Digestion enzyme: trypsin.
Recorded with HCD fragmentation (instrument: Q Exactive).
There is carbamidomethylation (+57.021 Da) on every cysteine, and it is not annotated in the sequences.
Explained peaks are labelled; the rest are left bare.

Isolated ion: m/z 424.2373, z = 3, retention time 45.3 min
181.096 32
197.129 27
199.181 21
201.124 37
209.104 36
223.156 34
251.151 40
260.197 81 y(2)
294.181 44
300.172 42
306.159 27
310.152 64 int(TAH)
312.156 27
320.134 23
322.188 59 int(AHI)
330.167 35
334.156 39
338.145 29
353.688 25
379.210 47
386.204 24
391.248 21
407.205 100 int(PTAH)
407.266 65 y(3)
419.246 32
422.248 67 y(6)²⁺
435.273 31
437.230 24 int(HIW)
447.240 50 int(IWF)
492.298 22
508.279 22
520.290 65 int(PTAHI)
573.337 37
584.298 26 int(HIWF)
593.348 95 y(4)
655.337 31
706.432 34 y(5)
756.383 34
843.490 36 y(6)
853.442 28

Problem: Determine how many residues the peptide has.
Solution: Residue count: 11.

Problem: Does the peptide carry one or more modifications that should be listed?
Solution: No reportable modification.

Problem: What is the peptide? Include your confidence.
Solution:
* ASPTAHIWFLK (confident, 99%)